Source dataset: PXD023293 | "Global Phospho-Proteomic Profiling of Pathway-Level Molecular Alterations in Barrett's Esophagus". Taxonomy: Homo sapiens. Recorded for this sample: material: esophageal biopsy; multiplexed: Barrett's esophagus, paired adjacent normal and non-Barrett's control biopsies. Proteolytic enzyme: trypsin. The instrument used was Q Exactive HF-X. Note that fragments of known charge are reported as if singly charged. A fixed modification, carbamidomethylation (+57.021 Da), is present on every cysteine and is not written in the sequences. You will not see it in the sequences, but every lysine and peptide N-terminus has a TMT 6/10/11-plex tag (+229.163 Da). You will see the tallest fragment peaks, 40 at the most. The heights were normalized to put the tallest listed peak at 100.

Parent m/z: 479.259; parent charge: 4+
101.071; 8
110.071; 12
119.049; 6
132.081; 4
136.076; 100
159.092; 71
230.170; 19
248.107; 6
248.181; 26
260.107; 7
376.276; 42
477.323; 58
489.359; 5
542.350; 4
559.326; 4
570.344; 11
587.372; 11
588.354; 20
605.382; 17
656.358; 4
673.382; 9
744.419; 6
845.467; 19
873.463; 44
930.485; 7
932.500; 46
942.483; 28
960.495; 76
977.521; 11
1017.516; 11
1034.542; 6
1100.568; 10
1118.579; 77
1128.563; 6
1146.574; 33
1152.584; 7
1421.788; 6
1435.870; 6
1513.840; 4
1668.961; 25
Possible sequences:
1. SRAEAESWYQTK 0.99
Modified residues: only the fixed ones | Chemical formula: C79[13C]8H134N20[15N]2O26 | Monoisotopic mass: 1913.0049 Da | Backbone bonds with an ion: 8 of 11 | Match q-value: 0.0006 | Neutral mass: 1913.007 Da
Explained peaks: 101.07 immonium Q; 136.08 immonium Y; 159.09 immonium W; 230.17 cleaved tag; 376.28 y1; 477.32 y2; 587.37 y3-H2O; 588.35 y3-NH3; 605.38 y3; 656.36 b4-NH3; 673.38 b4; 744.42 b5; 845.47 a6; 873.46 b6; 932.50 a7; 942.48 b7-H2O; 960.50 b7; 1118.58 a8; 1128.56 b8-H2O; 1146.57 b8; 1152.58 y7-H2O